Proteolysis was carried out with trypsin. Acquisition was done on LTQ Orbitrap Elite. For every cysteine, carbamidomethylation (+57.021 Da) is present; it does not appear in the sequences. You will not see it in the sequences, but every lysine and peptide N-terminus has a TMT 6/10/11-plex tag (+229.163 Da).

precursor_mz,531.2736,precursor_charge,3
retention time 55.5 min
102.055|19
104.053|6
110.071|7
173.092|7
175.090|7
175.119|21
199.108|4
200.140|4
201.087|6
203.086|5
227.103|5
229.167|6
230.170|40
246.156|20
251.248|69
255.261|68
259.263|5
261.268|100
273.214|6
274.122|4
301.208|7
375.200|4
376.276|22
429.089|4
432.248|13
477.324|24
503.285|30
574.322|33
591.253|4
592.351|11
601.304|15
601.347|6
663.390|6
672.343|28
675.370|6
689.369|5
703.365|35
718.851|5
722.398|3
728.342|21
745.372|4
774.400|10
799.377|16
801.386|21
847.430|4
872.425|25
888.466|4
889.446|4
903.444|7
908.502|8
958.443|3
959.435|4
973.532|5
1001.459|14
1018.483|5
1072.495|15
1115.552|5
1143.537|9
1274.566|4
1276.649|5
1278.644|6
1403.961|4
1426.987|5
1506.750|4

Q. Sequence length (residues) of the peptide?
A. 13 residues in total.

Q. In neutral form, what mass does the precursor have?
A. 1590.799 Da, where the mass equals 3 times (m/z − 1.00728).

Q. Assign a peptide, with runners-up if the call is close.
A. AMAAEAEASREAR [very high, 99%]

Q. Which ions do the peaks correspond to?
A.
* 230.17 = cleaved tag
* 703.37 = b5
* 574.32 = b4
* 503.29 = b3
* 672.34 = y6-NH3
* 872.43 = y8-NH3
* 175.12 = y1
* 801.39 = y7-NH3
* 246.16 = y2
* 102.06 = Imm-E
* 601.30 = y5-NH3
* 1072.50 = y10-NH3
* 1001.46 = y9-NH3
* 432.25 = b2
* 774.40 = b6
* 1143.54 = y11-NH3
* 301.21 = b1
* 903.44 = b7
* 104.05 = Imm-M
* 273.21 = a1
* 675.37 = a5
* 689.37 = y6
* 1018.48 = y9
* 274.12 = int. MAA
* 889.45 = y8
* 375.20 = y3